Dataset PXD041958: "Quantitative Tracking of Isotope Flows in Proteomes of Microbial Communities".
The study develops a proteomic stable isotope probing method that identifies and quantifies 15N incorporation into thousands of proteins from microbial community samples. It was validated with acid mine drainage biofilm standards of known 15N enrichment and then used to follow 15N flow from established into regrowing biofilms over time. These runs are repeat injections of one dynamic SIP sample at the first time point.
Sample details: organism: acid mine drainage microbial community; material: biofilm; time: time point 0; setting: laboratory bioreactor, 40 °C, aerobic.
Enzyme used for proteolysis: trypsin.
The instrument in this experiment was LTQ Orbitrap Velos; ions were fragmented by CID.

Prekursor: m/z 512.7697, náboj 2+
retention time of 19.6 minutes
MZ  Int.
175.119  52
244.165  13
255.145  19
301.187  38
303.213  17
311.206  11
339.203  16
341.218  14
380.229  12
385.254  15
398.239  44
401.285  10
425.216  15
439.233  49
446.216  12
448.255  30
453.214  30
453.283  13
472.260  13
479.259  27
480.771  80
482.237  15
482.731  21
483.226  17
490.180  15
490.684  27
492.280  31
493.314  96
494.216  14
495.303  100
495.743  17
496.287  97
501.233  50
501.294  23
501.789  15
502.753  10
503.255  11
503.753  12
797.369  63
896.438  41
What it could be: {"KVSEVM(ox)TSK": "90%"}
Calculated monoisotopic mass: 1023.5270 Da; Precursor error: -2.1 ppm; Cleavages seen: 3 of 8; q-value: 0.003; Measured neutral mass: 1023.525 Da; Order taken from the database: S3-V5, M6-K9
Peak annotations: y4+ 482.237; y7+ 797.369; y8+ 896.438; precursor-CH4SO++ 480.771